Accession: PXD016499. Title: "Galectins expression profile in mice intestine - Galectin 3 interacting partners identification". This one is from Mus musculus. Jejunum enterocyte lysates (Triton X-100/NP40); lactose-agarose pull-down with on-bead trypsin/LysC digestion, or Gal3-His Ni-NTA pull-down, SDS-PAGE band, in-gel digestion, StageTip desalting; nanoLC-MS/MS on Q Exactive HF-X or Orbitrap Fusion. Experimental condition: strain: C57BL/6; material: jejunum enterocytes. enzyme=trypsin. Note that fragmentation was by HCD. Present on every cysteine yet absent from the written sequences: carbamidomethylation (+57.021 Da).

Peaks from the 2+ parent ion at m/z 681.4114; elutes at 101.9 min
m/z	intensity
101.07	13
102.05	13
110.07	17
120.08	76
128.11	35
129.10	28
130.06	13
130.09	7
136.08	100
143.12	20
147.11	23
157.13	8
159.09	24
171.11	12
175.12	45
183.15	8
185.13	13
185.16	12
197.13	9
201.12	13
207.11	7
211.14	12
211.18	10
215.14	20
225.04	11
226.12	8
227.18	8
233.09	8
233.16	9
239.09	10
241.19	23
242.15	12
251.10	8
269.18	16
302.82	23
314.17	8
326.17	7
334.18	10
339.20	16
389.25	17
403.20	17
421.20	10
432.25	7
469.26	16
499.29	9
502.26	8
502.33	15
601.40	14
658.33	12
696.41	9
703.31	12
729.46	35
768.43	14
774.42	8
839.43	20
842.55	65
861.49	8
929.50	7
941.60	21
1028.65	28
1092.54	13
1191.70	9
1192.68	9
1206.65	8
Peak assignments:
101.07: immonium Q
136.08: immonium Y
143.12: a2
171.11: b2
175.12: y1
334.18: b3
389.25: y3
403.20: b4-H2O
502.26: b5-H2O
502.33: y4
601.40: y5
729.46: y6
842.55: y7
941.60: y8
1028.65: y9
1191.70: y10
Shortlist:
1) GLYSVLQVLLTR - 99%
Backbone bonds with an ion: 9 of 11; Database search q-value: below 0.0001; Taxon: Mus musculus; Measured neutral mass: 1360.808 Da; Order taken from the database: G1-L2, L10-T11